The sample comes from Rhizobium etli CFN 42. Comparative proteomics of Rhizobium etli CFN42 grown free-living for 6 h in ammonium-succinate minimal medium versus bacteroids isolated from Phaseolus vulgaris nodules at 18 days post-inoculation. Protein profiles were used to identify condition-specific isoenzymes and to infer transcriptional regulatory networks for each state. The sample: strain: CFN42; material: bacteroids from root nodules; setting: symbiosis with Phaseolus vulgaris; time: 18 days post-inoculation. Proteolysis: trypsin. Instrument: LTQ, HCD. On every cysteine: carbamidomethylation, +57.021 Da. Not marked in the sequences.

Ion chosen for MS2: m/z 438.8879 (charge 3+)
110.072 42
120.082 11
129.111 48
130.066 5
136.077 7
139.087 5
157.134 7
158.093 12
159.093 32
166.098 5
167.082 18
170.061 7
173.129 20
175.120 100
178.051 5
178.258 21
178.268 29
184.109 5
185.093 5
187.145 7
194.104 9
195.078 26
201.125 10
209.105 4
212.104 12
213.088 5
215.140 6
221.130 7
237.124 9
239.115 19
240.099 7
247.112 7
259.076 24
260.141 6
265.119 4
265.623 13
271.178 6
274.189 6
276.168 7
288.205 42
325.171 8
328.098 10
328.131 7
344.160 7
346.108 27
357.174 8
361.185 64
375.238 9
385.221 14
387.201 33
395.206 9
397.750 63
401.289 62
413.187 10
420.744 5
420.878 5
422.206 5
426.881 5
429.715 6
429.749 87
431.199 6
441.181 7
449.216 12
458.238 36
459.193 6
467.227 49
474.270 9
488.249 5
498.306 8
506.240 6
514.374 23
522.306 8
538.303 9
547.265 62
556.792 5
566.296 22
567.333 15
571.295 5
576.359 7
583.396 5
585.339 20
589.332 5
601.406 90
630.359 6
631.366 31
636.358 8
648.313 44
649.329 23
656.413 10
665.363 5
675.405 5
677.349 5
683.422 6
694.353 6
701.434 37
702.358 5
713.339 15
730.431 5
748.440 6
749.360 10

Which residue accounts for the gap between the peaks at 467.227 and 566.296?
The step is 99.069; valine (V) has residue mass 99.068 and matches it.

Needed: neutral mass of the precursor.
Computed: 1313.642 Da. Method: (m/z − 1.00728) × 3.

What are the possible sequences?
HTLDVTTWGER (confidence 99%)

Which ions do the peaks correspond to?
175.120 y1+, 361.185 y3+, 547.265 y4+, 648.313 y5+, 749.360 y6+, 239.115 b2+, 467.227 b4+, 566.296 b5+, 158.093 y1-NH3+, 344.160 y3-NH3+, 265.623 y4-NH3++, 449.216 b4-H2O+, 649.329 b6-H2O+, 325.171 b6-H2O++, 538.303 a5+, 488.249 internal VTTW, 110.072 imm(H), 159.093 imm(W)

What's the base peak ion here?
The ion y1+ accounts for m/z 175.120: the last residue (R), charge 1+.